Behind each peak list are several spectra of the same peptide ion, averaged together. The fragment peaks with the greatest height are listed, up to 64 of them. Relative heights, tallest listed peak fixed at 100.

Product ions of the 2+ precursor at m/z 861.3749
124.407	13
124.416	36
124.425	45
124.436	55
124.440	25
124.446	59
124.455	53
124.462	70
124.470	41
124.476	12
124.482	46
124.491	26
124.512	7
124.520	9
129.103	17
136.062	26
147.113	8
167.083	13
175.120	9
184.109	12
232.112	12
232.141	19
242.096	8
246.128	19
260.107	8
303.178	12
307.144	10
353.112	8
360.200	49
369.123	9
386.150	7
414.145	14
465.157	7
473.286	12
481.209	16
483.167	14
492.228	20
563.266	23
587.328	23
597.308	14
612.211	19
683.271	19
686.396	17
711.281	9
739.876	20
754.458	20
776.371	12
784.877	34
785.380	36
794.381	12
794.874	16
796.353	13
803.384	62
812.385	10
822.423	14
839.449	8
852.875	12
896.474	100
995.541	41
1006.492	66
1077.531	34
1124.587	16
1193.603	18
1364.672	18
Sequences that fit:
1. QM[Oxidation]GNSEVGH[Phospho]VNLGAGR 90%
Mods: oxidation on M2 and phosphorylation on H9
Elemental formula: C65H109N24O27PS
Intensity explained: 10%
Protein's organism: Escherichia coli
Stretches of unproven order: Q1-H9
Fragment ions: 360.20 (y4); 587.33 (y6); 232.14 (y2); 686.40 (y7); 473.29 (y5); 303.18 (y3); 812.39 (parent-H3PO4^2); 175.12 (y1)

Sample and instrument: The sample under study is from Escherichia coli. The fragments were produced by HCD.